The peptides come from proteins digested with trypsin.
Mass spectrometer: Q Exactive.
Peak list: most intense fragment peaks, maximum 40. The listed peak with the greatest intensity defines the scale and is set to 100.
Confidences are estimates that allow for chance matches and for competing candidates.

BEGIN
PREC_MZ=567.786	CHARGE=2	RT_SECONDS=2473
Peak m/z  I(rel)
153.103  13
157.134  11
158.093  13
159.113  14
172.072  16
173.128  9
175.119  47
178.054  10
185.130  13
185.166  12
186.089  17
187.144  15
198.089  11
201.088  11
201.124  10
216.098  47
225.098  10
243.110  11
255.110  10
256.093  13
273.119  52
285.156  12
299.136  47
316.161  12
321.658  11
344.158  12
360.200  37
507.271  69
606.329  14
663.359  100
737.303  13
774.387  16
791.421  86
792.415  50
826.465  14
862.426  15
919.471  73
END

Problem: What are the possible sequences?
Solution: TNGAQGVFANR (confidence 0.99)

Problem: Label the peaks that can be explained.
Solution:
663.359  y6
791.421  y7
919.471  y9
507.271  y4
273.119  b3
175.119  y1
216.098  b2
360.200  y3
186.089  QG internal
774.387  y7-NH3
172.072  NG internal
606.329  y5
256.093  b3-NH3
158.093  y1-NH3
344.158  b4
316.161  a4
285.156  QGV internal
243.110  NGA internal
198.089  b2-H2O
255.110  b3-H2O

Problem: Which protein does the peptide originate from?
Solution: ATP-grasp domain-containing protein (THAPSDRAFT_21612, B8BWX4, Thalassiosira pseudonana), residues 609 to 619.

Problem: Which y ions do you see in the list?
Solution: y1, y3, y4, y5, y6, y7 and y9.

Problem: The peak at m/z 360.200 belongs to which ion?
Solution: m/z 360.200 is labelled y3, which refers to the last 3 residues (ANR), charge 1+.